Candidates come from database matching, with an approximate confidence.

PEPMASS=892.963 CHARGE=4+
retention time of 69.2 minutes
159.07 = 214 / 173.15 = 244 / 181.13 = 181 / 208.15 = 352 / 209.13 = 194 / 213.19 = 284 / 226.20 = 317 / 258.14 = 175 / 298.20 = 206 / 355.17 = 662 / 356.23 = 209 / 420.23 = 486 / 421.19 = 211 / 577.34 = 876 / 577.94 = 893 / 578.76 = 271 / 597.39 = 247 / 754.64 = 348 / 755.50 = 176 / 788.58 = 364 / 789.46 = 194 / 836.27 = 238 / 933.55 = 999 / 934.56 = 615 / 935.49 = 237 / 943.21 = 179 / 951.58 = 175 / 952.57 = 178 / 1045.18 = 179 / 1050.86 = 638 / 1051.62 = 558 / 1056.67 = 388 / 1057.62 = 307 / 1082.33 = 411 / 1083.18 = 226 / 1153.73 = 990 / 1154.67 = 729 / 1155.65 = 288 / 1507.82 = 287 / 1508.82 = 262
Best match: VSAVNAAGEGPPGETQPVTVAEPQEPPAVELDVSVK 60%
Precursor neutral mass: 3567.823 Da
Annotation:
mz,ion
159.07,a2
258.14,b3
577.34,y11^2+
754.64,y14^2+
1056.67,y10
1057.62,y10 isotope
1153.73,y11
1154.67,y11 isotope
1507.82,y14
1508.82,y14 isotope

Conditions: The origin of the sample is Homo sapiens. Conditions of this sample: material: skeletal muscle biopsy; clinical group: healthy (no neuromuscular disorder); extract: whole tissue protein lysate, tryptic digest. Peptides were produced with trypsin as the protease. Data were collected with HCD fragmentation on Orbitrap Fusion Lumos. MS2 resolution: low (0.5 m/z tolerance).